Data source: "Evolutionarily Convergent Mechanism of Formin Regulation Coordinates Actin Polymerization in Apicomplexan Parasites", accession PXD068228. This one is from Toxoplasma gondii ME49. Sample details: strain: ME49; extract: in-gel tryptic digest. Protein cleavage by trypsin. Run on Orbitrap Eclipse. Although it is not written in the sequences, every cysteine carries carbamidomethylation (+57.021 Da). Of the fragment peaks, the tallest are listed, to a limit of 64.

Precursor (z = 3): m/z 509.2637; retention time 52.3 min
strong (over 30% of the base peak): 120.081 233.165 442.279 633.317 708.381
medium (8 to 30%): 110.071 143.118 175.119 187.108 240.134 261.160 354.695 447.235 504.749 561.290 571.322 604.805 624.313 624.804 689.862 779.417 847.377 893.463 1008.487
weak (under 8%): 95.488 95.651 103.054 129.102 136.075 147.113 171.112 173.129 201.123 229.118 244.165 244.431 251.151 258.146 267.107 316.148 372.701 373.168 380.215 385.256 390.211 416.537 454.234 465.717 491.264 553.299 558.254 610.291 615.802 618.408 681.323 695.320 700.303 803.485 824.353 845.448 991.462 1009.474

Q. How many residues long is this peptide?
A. It contains 14 residues.

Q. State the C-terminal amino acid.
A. Arginine, R.

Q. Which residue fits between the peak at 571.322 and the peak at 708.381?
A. The spacing of 137.059 matches histidine (H), whose residue mass is 137.059.

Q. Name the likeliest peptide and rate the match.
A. FLGSLDNAHEGPIR (firm, 99%)

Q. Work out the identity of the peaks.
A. 175.119 -> y1; 385.256 -> y3; 442.279 -> y4; 571.322 -> y5; 708.381 -> y6; 354.695 -> y6²⁺; 779.417 -> y7; 390.211 -> y7²⁺; 893.463 -> y8; 447.235 -> y8²⁺; 1008.487 -> y9; 504.749 -> y9²⁺; 561.290 -> y10²⁺; 604.805 -> y11²⁺; 689.862 -> y13²⁺; 261.160 -> b2; 991.462 -> y9-NH3; 624.313 -> y12-H2O²⁺; 624.804 -> y12-NH3²⁺; 233.165 -> a2; 143.118 -> internal LG-CO; 171.112 -> internal LG; 173.129 -> internal SL-CO; 201.123 -> internal SL; 229.118 -> internal LD; 240.134 -> internal LGS-H2O; 258.146 -> internal LGS; 267.107 -> internal HE; 110.071 -> immonium H; 120.081 -> immonium F

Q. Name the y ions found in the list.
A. y1, y3, y4, y5, y6, y7, y8, y9, y10, y11 and y13.

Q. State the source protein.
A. WD domain, G-beta repeat-containing protein (TGME49_269770, S8F1A6), residues 429 to 442.

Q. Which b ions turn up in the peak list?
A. b2.